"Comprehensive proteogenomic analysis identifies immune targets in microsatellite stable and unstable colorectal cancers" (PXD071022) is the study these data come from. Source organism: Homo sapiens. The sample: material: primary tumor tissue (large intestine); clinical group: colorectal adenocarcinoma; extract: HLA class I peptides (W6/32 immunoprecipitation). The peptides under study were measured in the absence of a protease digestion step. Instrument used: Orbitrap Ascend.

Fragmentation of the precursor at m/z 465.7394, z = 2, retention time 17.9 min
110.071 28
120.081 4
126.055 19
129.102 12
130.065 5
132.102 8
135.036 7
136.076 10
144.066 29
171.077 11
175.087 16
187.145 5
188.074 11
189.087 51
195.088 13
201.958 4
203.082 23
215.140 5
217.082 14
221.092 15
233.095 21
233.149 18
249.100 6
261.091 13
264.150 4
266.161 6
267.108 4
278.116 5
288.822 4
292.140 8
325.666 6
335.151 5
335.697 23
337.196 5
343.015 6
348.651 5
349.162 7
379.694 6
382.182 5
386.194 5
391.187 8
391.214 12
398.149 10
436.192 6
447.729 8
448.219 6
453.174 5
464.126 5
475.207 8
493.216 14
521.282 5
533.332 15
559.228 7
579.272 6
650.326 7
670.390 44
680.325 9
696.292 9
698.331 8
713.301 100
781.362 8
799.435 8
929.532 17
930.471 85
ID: MEHKATTI
Conf.: confident
Other contenders: none found
Mods: none
Monoisotopic mass: 929.4641 Da
Precursor mass error: +0.2 ppm
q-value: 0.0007
Protein: Unconventional myosin-Vb (MYO5B, Q9ULV0)
Location: 860-867
Taxon: Homo sapiens
Measured neutral mass: 929.464 Da
Stretches of unproven order: K4-T6
Fragment annotation:
110.071 28 immonium H
120.081 4 none
126.055 19 none
129.102 12 none
130.065 5 none
132.102 8 y1
135.036 7 none
136.076 10 none
144.066 29 none
171.077 11 none
175.087 16 none
187.145 5 none
188.074 11 none
189.087 51 none
195.088 13 none
201.958 4 none
203.082 23 none
215.140 5 y2-H2O
217.082 14 none
221.092 15 none
233.095 21 a2
233.149 18 y2
249.100 6 none
261.091 13 b2
264.150 4 none
266.161 6 none
267.108 4 none
278.116 5 none
288.822 4 none
292.140 8 none
325.666 6 none
335.151 5 none
335.697 23 y6 2+
337.196 5 none
343.015 6 none
348.651 5 none
349.162 7 none
379.694 6 none
382.182 5 none
386.194 5 none
391.187 8 b7-H2O 2+
391.214 12 y7-H2O 2+
398.149 10 b3
436.192 6 none
447.729 8 none
448.219 6 none
453.174 5 none
464.126 5 none
475.207 8 none
493.216 14 none
521.282 5 none
533.332 15 y5
559.228 7 none
579.272 6 b5-H2O
650.326 7 none
670.390 44 y6
680.325 9 b6-H2O
696.292 9 none
698.331 8 b6
713.301 100 none
781.362 8 b7-H2O
799.435 8 y7
929.532 17 none
930.471 85 precursor